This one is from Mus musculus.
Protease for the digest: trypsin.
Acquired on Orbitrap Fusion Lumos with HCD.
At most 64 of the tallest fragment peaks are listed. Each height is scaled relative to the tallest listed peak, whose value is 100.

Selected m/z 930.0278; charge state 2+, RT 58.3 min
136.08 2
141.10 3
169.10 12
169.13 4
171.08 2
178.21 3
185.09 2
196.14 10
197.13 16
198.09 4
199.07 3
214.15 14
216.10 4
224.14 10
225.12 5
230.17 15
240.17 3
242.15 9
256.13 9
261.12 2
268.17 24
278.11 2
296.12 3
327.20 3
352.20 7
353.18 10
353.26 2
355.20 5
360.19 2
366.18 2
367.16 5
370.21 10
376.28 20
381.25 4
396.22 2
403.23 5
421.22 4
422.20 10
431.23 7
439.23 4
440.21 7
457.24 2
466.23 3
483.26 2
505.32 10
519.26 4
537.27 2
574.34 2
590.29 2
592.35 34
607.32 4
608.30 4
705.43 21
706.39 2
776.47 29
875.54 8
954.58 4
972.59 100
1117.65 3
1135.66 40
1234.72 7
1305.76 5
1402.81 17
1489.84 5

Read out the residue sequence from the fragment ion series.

The precursor's neutral mass is 1858.041 Da, given m/z 930.0278 and charge 2+.

We read the y series from the C-terminus, starting from water plus a proton (19.018):
y1 376.28: +357.26 = K(+229.16)
y2 505.32: +129.04 = E
y3 592.35: +87.03 = S
y4 705.43: +113.08 = L/I
y5 776.47: +71.04 = A
y6 875.54: +99.07 = V
y7 972.59: +97.05 = P
y8 1135.66: +163.07 = Y
y9 1234.72: +99.06 = V
y10 1305.76: +71.04 = A
y11 1402.81: +97.05 = P
y12 1489.84: +87.03 = S
Remaining mass between the last y ion and MH+: 369.21 = a gap of unknown composition

b ladder, starting at 1.007 for a proton, read from the N-terminus:
b2 242.15: +241.14 = a gap (could be L/I + Q, in either order)
b3 370.21: +128.06 = Q
b4 457.24: +87.03 = S

These steps get as far as [gap 241.14]QSPAVYPVALSEK[+229.1629], leaving the gaps open. L stands for leucine or isoleucine, which have the same mass.

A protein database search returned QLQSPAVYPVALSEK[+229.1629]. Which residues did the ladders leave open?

241.14: QL, 241.143 by calculation
Peptide mass: 1858.040 Da (calculated).

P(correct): 99%
Peak assignments: 972.59 y7, 1135.66 y8, 592.35 y3, 776.47 y5, 268.17 internal PAV, 705.43 y4, 376.28 y1, 1402.81 y11, 197.13 internal PV, 230.17 cleaved tag, 214.15 a2, 169.10 internal PA, 353.18 b3-NH3, 505.32 y2, 370.21 b3, 224.14 b2-H2O, 242.15 b2, 256.13 internal SPA, 875.54 y6, 1234.72 y9, 352.20 b3-H2O, 440.21 b4-NH3, 431.23 internal PAVY, 355.20 internal SPAV, 225.12 b2-NH3, 1489.84 y12, 1305.76 y10, 169.13 internal PV-CO, 954.58 y7-H2O, 216.10 internal QS, 439.23 b4-H2O, 608.30 b6-NH3, 198.09 internal QS-H2O, 607.32 b6-H2O, 381.25 internal PVAL, 1117.65 y8-H2O, 141.10 internal PA-CO, 457.24 b4, 261.12 internal YP, 574.34 y3-H2O, 360.19 internal VYP, 706.39 b7-H2O, 185.09 internal SP, 136.08 Imm-Y, 537.27 b5-NH3